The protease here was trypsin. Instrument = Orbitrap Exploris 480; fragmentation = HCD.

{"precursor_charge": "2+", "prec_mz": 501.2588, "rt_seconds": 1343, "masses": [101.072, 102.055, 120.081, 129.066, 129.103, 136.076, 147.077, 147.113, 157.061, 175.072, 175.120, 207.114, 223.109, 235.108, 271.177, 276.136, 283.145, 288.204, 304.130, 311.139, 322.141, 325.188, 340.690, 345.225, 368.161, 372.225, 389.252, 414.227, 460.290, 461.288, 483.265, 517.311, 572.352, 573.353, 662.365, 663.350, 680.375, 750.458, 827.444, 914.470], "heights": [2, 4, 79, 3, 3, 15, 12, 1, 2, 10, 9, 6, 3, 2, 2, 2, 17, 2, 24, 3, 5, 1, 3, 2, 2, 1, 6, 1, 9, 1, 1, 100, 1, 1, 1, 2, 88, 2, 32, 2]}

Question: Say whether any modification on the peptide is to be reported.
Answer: No, there is none to report.

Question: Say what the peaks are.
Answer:
| m/z | ion |
|---|---|
| 175.120 | y1 |
| 288.204 | y2 |
| 389.252 | y3 |
| 460.290 | y4 |
| 517.311 | y5 |
| 680.375 | y6 |
| 340.690 | y6^2+ |
| 827.444 | y7 |
| 414.227 | y7^2+ |
| 914.470 | y8 |
| 175.072 | b2 |
| 322.141 | b3 |
| 271.177 | y2-NH3 |
| 372.225 | y3-NH3 |
| 662.365 | y6-H2O |
| 663.350 | y6-NH3 |
| 157.061 | b2-H2O |
| 304.130 | b3-H2O |
| 147.077 | a2 |
| 101.072 | internal-GA-CO |
| 129.066 | internal-GA |
| 207.114 | internal-SF-CO |
| 235.108 | internal-SF |
| 283.145 | internal-FY-CO |
| 311.139 | internal-FY |
| 368.161 | internal-FYG |
| 120.081 | Imm-F |
| 136.076 | Imm-Y |

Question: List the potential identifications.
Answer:
* SSFYGATLR (prob. 0.99)

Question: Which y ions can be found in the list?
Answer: y1, y2, y3, y4, y5, y6, y7 and y8.

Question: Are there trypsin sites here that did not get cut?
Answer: Missed cleavages: none.

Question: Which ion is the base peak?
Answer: The m/z 517.311 peak is y5, meaning the last 5 residues (GATLR), charge 1+.

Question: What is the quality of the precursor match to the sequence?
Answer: Computed m/z 501.2562, giving +5.2 ppm error.